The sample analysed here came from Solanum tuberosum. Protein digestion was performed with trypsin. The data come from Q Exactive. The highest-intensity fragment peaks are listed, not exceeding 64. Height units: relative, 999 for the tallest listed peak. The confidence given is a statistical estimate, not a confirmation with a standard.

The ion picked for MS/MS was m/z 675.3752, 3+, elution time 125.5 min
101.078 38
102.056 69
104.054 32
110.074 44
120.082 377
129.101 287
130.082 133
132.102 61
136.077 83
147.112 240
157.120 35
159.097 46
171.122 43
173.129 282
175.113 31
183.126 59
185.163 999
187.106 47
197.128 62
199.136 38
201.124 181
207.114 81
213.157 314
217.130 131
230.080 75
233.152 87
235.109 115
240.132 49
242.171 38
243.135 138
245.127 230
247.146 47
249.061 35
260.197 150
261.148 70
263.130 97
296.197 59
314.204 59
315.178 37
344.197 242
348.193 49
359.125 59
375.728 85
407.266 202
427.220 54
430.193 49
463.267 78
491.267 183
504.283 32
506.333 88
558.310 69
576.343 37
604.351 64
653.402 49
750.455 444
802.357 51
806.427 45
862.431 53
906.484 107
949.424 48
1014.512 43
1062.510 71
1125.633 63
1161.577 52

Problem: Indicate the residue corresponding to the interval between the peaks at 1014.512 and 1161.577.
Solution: The gap is 147.065, which matches phenylalanine (F), residue mass 147.068.

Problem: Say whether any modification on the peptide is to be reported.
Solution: None.

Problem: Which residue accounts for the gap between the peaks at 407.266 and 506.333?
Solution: With a residue mass of 99.068, valine (V) matches the gap of 99.067.

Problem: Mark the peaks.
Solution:
y(1) +K: 147.112
y(2) +I: 260.197
y(3) +F: 407.266
y(4) +V: 506.333
y(5) +F: 653.402
y(6) +P: 750.455
y(6) 2+: 375.728
y(9) +DFI: 1125.633
y(13) 2+: 806.427
y(15) 2+ +TV: 906.484
b(2) +LV: 213.157
b(3) +T: 314.204
b(9): 1014.512
b(10) +F: 1161.577
y(1)-H2O: 129.101
b(3)-H2O: 296.197
a(2): 185.163
VT-CO internal: 173.129
VT internal: 201.124
PF internal: 245.127
FV internal: 247.146
PFV internal: 344.197
TVND internal: 430.193
PFVF internal: 491.267
KDFI internal: 504.283
PFVFI internal: 604.351
immonium E: 102.056
immonium F: 120.082

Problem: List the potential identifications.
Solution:
1) LVTVNDEKDFIPFVFIK (99%)

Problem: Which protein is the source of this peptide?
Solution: Cysteine protease inhibitor 10 (O24383), residues 169 to 185; number of other genes with the same peptide: 3.

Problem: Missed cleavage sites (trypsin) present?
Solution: It contains 1, located after K8.